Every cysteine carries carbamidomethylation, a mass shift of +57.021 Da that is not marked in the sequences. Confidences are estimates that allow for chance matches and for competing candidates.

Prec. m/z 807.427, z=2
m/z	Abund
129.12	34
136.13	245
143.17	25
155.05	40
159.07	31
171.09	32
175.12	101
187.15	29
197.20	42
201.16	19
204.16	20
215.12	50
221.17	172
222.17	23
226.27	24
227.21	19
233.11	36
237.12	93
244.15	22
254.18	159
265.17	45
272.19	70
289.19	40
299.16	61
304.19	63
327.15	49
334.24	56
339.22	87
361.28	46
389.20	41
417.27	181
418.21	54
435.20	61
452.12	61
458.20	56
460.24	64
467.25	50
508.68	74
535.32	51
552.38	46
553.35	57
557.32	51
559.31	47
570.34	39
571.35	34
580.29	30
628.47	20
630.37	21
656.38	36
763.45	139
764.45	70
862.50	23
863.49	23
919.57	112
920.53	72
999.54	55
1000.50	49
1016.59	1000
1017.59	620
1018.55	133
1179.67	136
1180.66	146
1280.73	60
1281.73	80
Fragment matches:
- 175.12: y1
- 361.28: y2
- 559.31: y4
- 763.45: y6
- 862.50: y7
- 919.57: y8
- 1016.59: y9
- 1179.67: y10
- 1280.73: y11
- 221.17: b2
- 334.24: b3
- 435.20: b4
- 999.54: y9-NH3
- 417.27: b4-H2O
- 580.29: b5-H2O
- 570.34: a5
- 159.07: imm. W
- 764.45: y6 13C
- 920.53: y8 13C
- 1017.59: y9 13C
Candidate peptides: {"YGLTYPGVGFVVWR": "confident, 99%"}
Calculated monoisotopic mass: 1612.8402 Da
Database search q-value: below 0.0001

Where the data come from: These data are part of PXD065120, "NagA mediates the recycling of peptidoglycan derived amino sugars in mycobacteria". Sample organism: Mycolicibacterium smegmatis. Protein cleavage by trypsin. What were the spectra measured on? Orbitrap Fusion. Expect fragment mass errors of up to 0.5 m/z.